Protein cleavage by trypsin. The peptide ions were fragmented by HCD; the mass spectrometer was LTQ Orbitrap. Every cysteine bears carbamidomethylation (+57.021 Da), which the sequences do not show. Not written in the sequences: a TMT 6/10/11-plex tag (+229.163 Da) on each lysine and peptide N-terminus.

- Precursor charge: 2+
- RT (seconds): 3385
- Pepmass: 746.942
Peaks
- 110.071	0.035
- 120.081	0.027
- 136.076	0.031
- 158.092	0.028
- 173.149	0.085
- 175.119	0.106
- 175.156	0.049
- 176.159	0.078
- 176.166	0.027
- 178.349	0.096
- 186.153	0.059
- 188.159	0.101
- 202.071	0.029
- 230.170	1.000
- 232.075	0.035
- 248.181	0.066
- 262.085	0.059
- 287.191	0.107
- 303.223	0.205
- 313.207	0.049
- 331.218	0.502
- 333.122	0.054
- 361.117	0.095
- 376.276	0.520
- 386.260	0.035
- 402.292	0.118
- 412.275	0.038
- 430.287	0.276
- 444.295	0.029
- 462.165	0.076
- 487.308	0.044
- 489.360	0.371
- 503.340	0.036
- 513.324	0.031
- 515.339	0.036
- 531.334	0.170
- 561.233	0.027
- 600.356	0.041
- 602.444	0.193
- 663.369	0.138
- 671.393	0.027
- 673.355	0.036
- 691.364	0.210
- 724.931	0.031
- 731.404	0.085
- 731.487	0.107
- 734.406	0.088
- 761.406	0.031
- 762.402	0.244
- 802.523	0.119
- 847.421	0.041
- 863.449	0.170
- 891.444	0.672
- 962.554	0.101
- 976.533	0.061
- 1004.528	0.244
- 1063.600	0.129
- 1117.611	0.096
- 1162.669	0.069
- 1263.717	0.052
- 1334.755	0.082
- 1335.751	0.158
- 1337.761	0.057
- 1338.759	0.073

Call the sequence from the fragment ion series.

Precursor at m/z 746.942 and 2+, hence neutral mass 1491.869 Da.

Series: y; read from: C-terminus; start: water plus a proton (19.018):
y1 376.276: +357.258 = K(+229.16)
y2 489.360: +113.084 = L/I
y3 602.444: +113.084 = L/I
y4 731.487: +129.043 = E
y5 802.523: +71.036 = A
y6 962.554: +160.031 = C(+57.02)
y7 1063.600: +101.046 = T
y8 1162.669: +99.069 = V
The gap from the last y ion to the whole peptide (MH+) is 330.21, which corresponds to T with the terminal +229.16

In the b series, reading runs from the N-terminus and begins at a proton (1.007):
b1 331.218: +330.211 = T with the terminal +229.16
b2 430.287: +99.069 = V
b3 531.334: +101.047 = T
b4 691.364: +160.030 = C(+57.02)
b5 762.402: +71.038 = A
b6 891.444: +129.042 = E
b7 1004.528: +113.084 = L/I
b8 1117.611: +113.083 = L/I
Step from the last b ion to MH+ less water: 357.26 = K(+229.16)

The peptide comes out as TVTCAEILK, calculated mass 1491.874 Da. The ladders do not distinguish L from I.

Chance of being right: 99%
Fragment matches: 376.28 = y1, 489.36 = y2, 602.44 = y3, 731.49 = y4, 802.52 = y5, 962.55 = y6, 1063.60 = y7, 1162.67 = y8, 331.22 = b1, 430.29 = b2, 531.33 = b3, 691.36 = b4, 762.40 = b5, 891.44 = b6, 1004.53 = b7, 1117.61 = b8, 412.28 = b2-H2O, 513.32 = b3-H2O, 673.36 = b4-H2O, 303.22 = a1, 402.29 = a2, 503.34 = a3, 663.37 = a4, 734.41 = a5, 863.45 = a6, 976.53 = a7, 232.08 = internal CA, 262.09 = internal TC, 333.12 = internal TCA, 361.12 = internal CAE, 462.17 = internal TCAE, 230.17 = whole tag